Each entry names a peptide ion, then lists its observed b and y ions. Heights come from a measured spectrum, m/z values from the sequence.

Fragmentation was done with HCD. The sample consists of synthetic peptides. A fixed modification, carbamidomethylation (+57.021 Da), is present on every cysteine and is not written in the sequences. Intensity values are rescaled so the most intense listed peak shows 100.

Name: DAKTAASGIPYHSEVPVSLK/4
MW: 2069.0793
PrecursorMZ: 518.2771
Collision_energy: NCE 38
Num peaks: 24
147.113 58 y1
187.071 7 b2
244.129 5 b5^2+
260.197 26 y2
272.179 13 y5^2+
315.166 7 b3
323.164 2 b7^2+
347.229 51 y3
416.214 9 b4
446.297 9 y4
487.251 26 b5
498.280 84 y9^2+
543.350 100 y5
558.288 22 b6
575.293 1 b17^3+
579.811 12 y10^2+
628.338 34 y11^2+
642.419 17 y6
645.320 1 b7
702.342 41 b8
771.461 15 y7
858.493 66 y8
995.552 22 y9
1158.615 3 y10

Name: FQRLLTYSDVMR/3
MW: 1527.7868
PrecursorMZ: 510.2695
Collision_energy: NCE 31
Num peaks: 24
175.119 14 y1
203.118 1 y3^2+
216.621 3 b3^2+
273.163 5 b4^2+
276.134 4 b2
304.147 4 y5^2+
306.159 19 y2
329.705 4 b5^2+
380.229 5 b6^2+
385.679 5 y6^2+
405.228 36 y3
432.235 10 b3
520.255 41 y4
545.319 17 b4
607.287 100 y5
627.337 14 y10^2+
658.404 27 b5
691.366 19 y11^2+
759.451 36 b6
770.350 43 y6
871.398 21 y7
922.515 6 b7
984.482 1 y8
1124.573 1 b9

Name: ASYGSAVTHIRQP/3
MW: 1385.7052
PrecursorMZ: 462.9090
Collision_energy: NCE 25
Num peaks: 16
116.071 9 y1
159.076 19 b2
325.690 2 y5^2+
376.214 4 y6^2+
379.161 2 b4
400.230 7 y3
425.748 3 y7^2+
461.267 8 y8^2+
504.783 17 y9^2+
513.314 6 y4
533.294 92 y10^2+
614.825 100 y11^2+
650.373 7 y5
658.341 35 y12^2+
751.421 10 y6
850.489 3 y7

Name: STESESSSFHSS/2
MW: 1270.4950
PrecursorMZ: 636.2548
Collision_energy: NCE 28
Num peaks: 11
189.087 53 b2
318.130 14 b3
330.141 36 y3
405.162 11 b4
477.209 12 y4
564.241 23 y5
651.273 32 y6
738.305 79 y7
867.348 37 y8
954.380 100 y9
1083.422 51 y10

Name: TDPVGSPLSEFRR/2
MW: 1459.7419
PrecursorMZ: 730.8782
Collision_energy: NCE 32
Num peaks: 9
175.119 4 y1
314.135 1 b3
452.754 2 y7^2+
478.288 1 y3
524.780 2 y9^2+
557.257 1 b6
622.841 100 y11^2+
904.500 3 y7
1048.553 2 y9

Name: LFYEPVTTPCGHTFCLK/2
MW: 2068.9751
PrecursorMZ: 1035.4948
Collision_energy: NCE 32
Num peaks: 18
147.113 4 y1
261.160 90 b2
420.228 5 y3
424.223 23 b3
560.257 5 y9^2+
567.296 4 y4
661.305 3 y11^2+
668.344 9 y5
759.366 27 y13^2+
805.403 4 y6
862.424 14 y7
1022.455 3 y8
1048.535 5 b9
1119.507 100 y9
1220.555 29 y10
1321.603 37 y11
1420.671 12 y12
1517.724 69 y13

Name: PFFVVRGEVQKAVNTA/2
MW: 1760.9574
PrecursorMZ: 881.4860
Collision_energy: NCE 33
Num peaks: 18
191.103 7 y2
245.128 51 b2
305.146 8 y3
392.197 27 b3
491.265 12 b4
516.287 9 b9^2+
580.317 11 b10^2+
644.364 21 b11^2+
679.883 100 b12^2+
729.417 50 b13^2+
731.405 9 y7
746.435 12 b6
786.438 15 b14^2+
932.499 33 b8
1031.567 34 b9
1159.626 56 b10
1287.721 23 b11
1358.758 12 b12

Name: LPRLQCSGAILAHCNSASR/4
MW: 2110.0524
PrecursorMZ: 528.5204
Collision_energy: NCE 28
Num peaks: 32
175.119 2 y1
211.144 1 b2
304.698 5 b5^2+
384.713 5 b6^2+
416.180 15 y7^2+
420.220 3 y4
428.229 3 b7^2+
451.698 12 y8^2+
456.740 2 b8^2+
480.329 2 b4
492.258 5 b9^2+
501.898 2 y14^3+
508.241 24 y9^2+
534.263 6 y5
548.800 2 b10^2+
564.783 20 y10^2+
600.301 12 y11^2+
608.388 11 b5
628.812 41 y12^2+
634.312 10 y17^3+
666.663 100 y18^3+
672.328 24 y13^2+
694.294 15 y6
752.343 10 y14^2+
768.419 3 b6
831.353 12 y7
855.451 2 b7
902.390 11 y8
912.472 2 b8
983.509 6 b9
1015.474 5 y9
1096.593 1 b10

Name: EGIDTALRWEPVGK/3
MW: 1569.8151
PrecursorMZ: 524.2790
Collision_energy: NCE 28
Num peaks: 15
147.113 2 y1
187.071 3 b2
200.631 1 y4^2+
204.134 10 y2
303.203 1 y3
400.255 17 y4
436.243 9 y7^2+
492.785 15 y8^2+
528.303 38 y9^2+
529.298 6 y5
578.827 50 y10^2+
636.341 100 y11^2+
692.883 9 y12^2+
715.377 3 y6
721.394 9 y13^2+

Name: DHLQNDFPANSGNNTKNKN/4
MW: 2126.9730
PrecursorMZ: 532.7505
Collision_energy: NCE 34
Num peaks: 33
127.050 1 b2^2+
133.061 58 y1
240.133 6 y6^3+
247.622 2 b4^2+
253.093 58 b2
261.156 16 y2
297.154 2 y8^3+
302.674 1 y5^2+
304.643 6 b5^2+
359.696 2 y6^2+
362.156 22 b6^2+
366.177 48 b3
375.199 14 y3
420.209 69 y12^3+
445.228 7 y8^2+
488.744 20 y9^2+
494.236 42 b4
503.294 11 y4
545.765 38 y10^2+
581.284 36 y11^2+
604.341 6 y5
608.279 24 b5
629.810 92 y12^2+
703.345 3 y13^2+
718.384 4 y6
723.306 100 b6
832.427 2 y7
870.374 20 b7
889.449 4 y8
976.481 6 y9
998.467 2 b18^2+
1090.524 5 y10
1161.561 2 y11

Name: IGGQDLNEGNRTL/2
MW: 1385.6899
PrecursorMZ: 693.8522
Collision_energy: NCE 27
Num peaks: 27
132.102 1 y1
171.113 14 b2
228.134 7 b3
233.150 11 y2
356.193 20 b4
389.251 15 y3
471.220 38 b5
503.294 11 y4
560.315 67 y5
577.781 13 b11^2+
580.289 6 y10^2+
584.304 11 b6
608.799 15 y11^2+
628.305 25 b12^2+
637.310 26 y12^2+
689.358 46 y6
698.347 5 b7
803.401 100 y7
827.389 8 b8
916.485 45 y8
998.454 2 b10
1031.512 64 y9
1154.555 3 b11
1159.570 5 y10
1216.592 16 y11
1255.603 2 b12
1273.613 39 y12

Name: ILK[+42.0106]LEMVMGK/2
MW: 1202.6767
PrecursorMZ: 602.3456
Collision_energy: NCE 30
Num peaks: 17
147.113 5 y1
204.134 19 y2
227.175 27 b2
335.175 27 y3
397.281 47 b3
434.243 9 y4
489.262 39 y8^2+
510.365 4 b4
545.804 40 y9^2+
565.284 15 y5
639.408 3 b5
694.326 43 y6
770.448 3 b6
807.410 87 y7
869.516 3 b7
977.516 100 y8
1090.600 21 y9